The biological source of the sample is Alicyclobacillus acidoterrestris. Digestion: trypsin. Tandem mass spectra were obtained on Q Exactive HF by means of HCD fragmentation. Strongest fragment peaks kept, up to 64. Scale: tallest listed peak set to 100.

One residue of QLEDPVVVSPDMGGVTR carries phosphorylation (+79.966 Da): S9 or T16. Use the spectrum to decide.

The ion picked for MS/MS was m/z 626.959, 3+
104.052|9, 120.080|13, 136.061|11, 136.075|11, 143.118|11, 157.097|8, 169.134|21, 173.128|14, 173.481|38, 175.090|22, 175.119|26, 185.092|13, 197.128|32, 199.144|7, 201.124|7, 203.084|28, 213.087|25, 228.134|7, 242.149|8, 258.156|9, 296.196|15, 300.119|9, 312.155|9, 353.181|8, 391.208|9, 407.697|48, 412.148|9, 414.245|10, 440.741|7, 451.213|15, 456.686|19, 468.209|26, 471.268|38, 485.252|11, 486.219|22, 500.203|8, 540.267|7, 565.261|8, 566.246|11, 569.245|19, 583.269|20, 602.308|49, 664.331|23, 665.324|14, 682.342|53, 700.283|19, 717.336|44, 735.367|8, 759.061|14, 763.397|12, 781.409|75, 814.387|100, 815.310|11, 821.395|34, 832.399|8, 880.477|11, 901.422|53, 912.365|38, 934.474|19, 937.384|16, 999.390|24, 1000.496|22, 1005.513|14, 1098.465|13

T16, not S9, is consistent with y8^2 at 456.686, y5 at 569.245 and y8 at 912.365. T16 is the modified position, so the peptide reads QLEDPVVVSPDMGGVT[+79.9663]R.

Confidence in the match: 99%
Marked peaks: 104.052 (imm(M)) | 157.097 (GV internal) | 169.134 (PV-CO internal) | 175.119 (y1) | 185.092 (SP internal) | 197.128 (PV internal) | 199.144 (VV internal) | 213.087 (DP internal) | 242.149 (b2) | 258.156 (y2-H3PO4) | 296.196 (PVV internal) | 300.119 (SPD internal) | 312.155 (DPV internal) | 353.181 (b3-H2O) | 407.697 (y8-H3PO4^2) | 414.245 (y4-H3PO4) | 451.213 (y9-H3PO4^2) | 456.686 (y8^2) | 468.209 (b4-H2O) | 471.268 (y5-H3PO4) | 486.219 (b4) | 500.203 (y9^2) | 565.261 (b5-H2O) | 566.246 (b5-NH3) | 569.245 (y5) | 583.269 (b5) | 602.308 (y6-H3PO4) | 664.331 (b6-H2O) | 682.342 (b6) | 700.283 (y6) | 717.336 (y7-H3PO4) | 763.397 (b7-H2O) | 781.409 (b7) | 814.387 (y8-H3PO4) | 815.310 (y7) | 880.477 (b8) | 901.422 (y9-H3PO4) | 912.365 (y8) | 999.390 (y9) | 1000.496 (y10-H3PO4) | 1098.465 (y10)